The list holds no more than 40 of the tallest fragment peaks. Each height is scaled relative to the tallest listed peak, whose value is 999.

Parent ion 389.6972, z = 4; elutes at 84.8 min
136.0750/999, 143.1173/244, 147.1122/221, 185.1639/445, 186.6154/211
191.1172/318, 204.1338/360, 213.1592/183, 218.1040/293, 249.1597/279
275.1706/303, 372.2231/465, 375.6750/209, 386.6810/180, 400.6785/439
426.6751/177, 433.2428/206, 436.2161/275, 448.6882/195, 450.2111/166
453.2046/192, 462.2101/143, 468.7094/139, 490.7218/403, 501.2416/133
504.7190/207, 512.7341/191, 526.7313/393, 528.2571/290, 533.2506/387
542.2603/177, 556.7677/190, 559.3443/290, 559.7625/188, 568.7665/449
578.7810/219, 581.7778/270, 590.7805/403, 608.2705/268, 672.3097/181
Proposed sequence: VLYGVTEVPSTPAGK and a calcium ion in place of two protons (+37.947 Da), position not fixed by the fragments
Confidence: 90%
Observed mass: 1554.760 Da
Assigned peaks: 136.08: imm Y, 147.11: y1, 185.16: a2, 186.62: y4++, 204.13: y2, 213.16: b2, 275.17: y3, 372.22: y4, 433.24: b4, 453.20: y9-H2O++, 462.21: y9++, 512.73: y10++, 581.78: y12-H2O++, 590.78: y12++, 672.31: y13++

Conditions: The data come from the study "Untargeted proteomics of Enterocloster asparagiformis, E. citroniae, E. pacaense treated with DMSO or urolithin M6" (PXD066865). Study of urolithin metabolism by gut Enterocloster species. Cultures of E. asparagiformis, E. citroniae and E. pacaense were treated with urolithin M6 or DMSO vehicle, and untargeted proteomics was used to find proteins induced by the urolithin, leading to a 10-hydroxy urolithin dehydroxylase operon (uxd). The sample: material: cell lysate; treatment: vehicle (DMSO); time: 4 h. The digest was prepared with trypsin. Mass spectrometer: Orbitrap Fusion.